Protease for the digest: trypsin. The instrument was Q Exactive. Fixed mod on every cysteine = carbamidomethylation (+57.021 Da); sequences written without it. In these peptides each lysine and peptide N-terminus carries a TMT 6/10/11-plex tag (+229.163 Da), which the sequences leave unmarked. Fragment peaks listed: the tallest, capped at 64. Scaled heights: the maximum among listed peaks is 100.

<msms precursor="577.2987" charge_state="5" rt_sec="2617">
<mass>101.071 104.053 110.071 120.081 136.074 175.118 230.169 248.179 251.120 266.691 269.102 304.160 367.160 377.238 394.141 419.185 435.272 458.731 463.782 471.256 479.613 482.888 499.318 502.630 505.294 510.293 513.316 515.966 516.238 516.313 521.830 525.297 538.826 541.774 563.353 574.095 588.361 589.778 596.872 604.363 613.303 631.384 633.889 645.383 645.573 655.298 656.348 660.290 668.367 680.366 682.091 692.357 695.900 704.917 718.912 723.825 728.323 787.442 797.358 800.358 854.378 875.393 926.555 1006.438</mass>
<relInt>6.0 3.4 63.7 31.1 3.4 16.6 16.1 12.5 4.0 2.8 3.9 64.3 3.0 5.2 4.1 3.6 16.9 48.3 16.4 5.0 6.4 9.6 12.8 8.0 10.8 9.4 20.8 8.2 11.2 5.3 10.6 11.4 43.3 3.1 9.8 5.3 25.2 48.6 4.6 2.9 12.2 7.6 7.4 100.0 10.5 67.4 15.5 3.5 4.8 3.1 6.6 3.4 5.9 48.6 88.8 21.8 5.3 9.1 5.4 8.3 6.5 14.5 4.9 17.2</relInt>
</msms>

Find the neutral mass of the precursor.
With 1.00728 as the proton mass, (m/z − 1.00728) × 5 = 2881.457 Da.

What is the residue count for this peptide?
20 residues long.

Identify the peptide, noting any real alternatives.
FQVDKVNFHMFDVGGQRDER (prob. 99%)

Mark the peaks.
[(101.071, "imm. Q"), (104.053, "imm. M"), (110.071, "imm. H"), (120.081, "imm. F"), (175.118, "y1"), (230.169, "tag ion"), (304.160, "y2"), (377.238, "b1"), (394.141, "int(MFD)"), (419.185, "y3"), (458.731, "y8^2"), (482.888, "y12^3"), (505.294, "b2"), (516.238, "y9^2"), (525.297, "b9^3"), (538.826, "b5^2"), (588.361, "b6^2"), (589.778, "y10^2"), (604.363, "b3"), (645.383, "b7^2"), (655.298, "y11^2"), (656.348, "b12^3"), (718.912, "b8^2"), (723.825, "y12^2"), (787.442, "b9^2"), (797.358, "y13^2"), (800.358, "y7-17"), (854.378, "y14^2")]

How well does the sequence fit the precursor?
With a calculated m/z of 577.3013, the error comes to -4.4 ppm.

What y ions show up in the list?
y1, y2, y3, y8, y9, y10, y11, y12, y13 and y14.

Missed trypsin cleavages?
Yes: after K5 and R17 (2 in all).

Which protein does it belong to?
Guanine nucleotide-binding protein G(s) subunit alpha isoforms short (GNAS, P63092), residues 212 to 231; it is shared, with other genes numbering 1.